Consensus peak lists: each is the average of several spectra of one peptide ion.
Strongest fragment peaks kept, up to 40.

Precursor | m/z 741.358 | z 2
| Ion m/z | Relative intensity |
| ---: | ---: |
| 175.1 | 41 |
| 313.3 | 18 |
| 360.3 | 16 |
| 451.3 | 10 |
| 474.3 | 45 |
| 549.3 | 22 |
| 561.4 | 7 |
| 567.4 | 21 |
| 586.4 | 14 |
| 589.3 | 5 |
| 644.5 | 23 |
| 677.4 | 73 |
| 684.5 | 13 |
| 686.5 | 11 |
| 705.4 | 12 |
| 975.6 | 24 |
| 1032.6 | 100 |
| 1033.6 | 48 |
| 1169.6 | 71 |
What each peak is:
175.1 y1 +R
360.3 y3 +GK
474.3 y4 +N
589.3 y5 +D
686.5 y6 +P
975.6 y9 +SDS
1032.6 y10 +G
1169.6 y11 +H
684.5 y13^2 +VV
313.3 b3 +NVV
1033.6 y10 13C
First choice: NVVHGSDSPDNGKR
Match confidence: 0.99
Alternative assignments: none found
Mods: none
Chemical formula: C59H96N22O23
Monoisotopic mass: 1480.7019 Da
Share of listed intensity explained: 68%
Backbone bonds with an ion: 9 of 13
Order taken from the database: S6-S8, G12-K13

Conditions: Organism(s): Zea mays. Note that fragmentation was by HCD. Fragment m/z values are accurate only to about 0.5.